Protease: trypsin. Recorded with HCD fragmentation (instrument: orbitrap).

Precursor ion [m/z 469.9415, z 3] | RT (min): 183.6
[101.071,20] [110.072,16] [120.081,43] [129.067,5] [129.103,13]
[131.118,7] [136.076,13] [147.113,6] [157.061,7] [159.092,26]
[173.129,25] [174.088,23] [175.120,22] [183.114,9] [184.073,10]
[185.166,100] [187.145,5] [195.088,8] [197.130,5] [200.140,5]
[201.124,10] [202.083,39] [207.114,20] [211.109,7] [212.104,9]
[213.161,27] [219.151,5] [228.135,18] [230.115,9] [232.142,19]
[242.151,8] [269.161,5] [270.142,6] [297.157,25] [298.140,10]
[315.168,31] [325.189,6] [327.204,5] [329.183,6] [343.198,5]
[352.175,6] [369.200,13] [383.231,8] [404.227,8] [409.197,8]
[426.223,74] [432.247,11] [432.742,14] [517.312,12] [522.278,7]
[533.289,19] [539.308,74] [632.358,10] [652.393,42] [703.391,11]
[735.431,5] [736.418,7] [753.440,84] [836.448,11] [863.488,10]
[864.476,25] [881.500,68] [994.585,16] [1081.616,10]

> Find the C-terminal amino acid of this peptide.
Arginine [R].

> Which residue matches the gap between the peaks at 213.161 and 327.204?
Subtraction gives 114.043, which matches the residue mass of asparagine (N) (114.043).

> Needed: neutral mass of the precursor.
1406.803 Da, where the mass equals 3 times (m/z − 1.00728).

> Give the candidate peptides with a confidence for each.
VLNSLQTLLGHGR (high, 99%)

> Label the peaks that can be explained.
immonium Q at 101.071, immonium H at 110.072, int(SL-CO) at 173.129, int(NS-CO) at 174.088, y1 at 175.120, int(SL-H2O) at 183.114, int(NS-H2O) at 184.073, a2 at 185.166, int(GH) at 195.088, int(LN-CO) at 200.140, int(SL) at 201.124, int(NS) at 202.083, int(QT-H2O) at 212.104, b2 at 213.161, int(LN) at 228.135, int(QT) at 230.115, y2 at 232.142, int(LQ) at 242.151, int(LNS-H2O) at 297.157, int(LNS) at 315.168, int(LQT-H2O) at 325.189, b3 at 327.204, int(SLQ) at 329.183, int(LQT) at 343.198, y3-NH3 at 352.175, y3 at 369.200, y4-NH3 at 409.197, y4 at 426.223, y8-H2O^2 at 432.247, y8-NH3^2 at 432.742, y5-NH3 at 522.278, y5 at 539.308, y6 at 652.393, y7-H2O at 735.431, y7-NH3 at 736.418, y7 at 753.440, y8-H2O at 863.488, y8-NH3 at 864.476, y8 at 881.500, y9 at 994.585, y10 at 1081.616

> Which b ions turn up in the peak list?
b2 and b3.